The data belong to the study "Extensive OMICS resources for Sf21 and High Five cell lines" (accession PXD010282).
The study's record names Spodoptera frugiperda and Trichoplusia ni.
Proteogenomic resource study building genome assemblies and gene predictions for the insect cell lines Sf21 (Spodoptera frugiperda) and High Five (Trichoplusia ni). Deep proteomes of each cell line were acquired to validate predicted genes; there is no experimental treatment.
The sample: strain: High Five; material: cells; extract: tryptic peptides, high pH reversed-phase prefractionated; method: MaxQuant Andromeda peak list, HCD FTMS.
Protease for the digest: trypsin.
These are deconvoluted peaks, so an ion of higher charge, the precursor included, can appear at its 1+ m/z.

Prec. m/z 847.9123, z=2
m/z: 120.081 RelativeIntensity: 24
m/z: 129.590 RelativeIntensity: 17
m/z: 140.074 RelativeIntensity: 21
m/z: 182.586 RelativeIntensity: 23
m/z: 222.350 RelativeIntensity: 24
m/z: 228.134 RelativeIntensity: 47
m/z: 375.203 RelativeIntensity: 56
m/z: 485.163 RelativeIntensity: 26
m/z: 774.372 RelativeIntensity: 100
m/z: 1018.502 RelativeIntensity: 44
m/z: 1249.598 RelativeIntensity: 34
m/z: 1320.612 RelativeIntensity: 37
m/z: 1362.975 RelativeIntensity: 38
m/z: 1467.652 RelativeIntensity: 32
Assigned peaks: 1249.60 [y11], 1320.61 [y12], 228.13 [b2], 375.20 [b3], 774.37 [b8], 1018.50 [b10], 120.08 [imm(F)]
Plausible peptides:
#1 (+43.01)-AIFASGSPFPEYHTK (tentative)
Neutral mass: 1693.810 Da